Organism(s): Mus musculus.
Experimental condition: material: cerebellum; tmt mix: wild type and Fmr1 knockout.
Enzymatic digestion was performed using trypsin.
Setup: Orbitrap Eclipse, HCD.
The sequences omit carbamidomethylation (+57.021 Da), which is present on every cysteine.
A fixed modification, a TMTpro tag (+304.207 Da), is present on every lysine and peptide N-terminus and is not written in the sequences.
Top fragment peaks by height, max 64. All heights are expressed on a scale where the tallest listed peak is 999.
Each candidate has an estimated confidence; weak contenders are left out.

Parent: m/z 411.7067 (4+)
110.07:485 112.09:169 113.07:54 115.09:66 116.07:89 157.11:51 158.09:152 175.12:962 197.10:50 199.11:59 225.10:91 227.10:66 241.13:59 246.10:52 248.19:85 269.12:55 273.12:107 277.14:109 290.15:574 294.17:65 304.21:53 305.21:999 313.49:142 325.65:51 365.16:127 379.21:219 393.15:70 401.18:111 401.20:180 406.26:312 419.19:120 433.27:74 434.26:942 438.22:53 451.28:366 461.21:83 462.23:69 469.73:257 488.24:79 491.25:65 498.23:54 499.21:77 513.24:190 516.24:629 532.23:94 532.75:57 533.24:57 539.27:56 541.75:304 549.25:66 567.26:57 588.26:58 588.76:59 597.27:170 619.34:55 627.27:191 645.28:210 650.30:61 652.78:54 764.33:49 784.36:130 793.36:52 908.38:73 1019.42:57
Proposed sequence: EQGSHREPEDR (firm)
PTMs: only the fixed ones
Elemental formula: C60[13C]7H107N21[15N]2O25
Calculated monoisotopic mass: 1642.7984 Da
Mass error: -0.4 ppm
Share of listed intensity explained: 77%
Measured neutral mass: 1642.798 Da
What each peak is: 305.21 is cleaved tag | 175.12 is y1 | 434.26 is b1 | 516.24 is y4 | 290.15 is y2 | 110.07 is imm H | 406.26 is a1 | 541.75 is y9^2 | 469.73 is y7^2 | 645.28 is y5 | 627.27 is y5-18 | 513.24 is y8^2 | 401.20 is y6^2 | 597.27 is y10-17^2 | 112.09 is imm R-17 | 158.09 is y1-17 | 313.49 is y7^3 | 784.36 is y6-17 | 419.19 is y3 | 401.18 is y3-18 | 273.12 is y2-17 | 225.10 is internal SH | 461.21 is y7-17^2 | 499.21 is y4-17 | 227.10 is internal EP | 294.17 is internal HR | 199.11 is internal EP-28 | 533.24 is y9-17^2 | 532.75 is y9-18^2 | 619.34 is b3 | 498.23 is y4-18 | 438.22 is internal GSHR | 157.11 is y1-18 | 197.10 is internal SH-28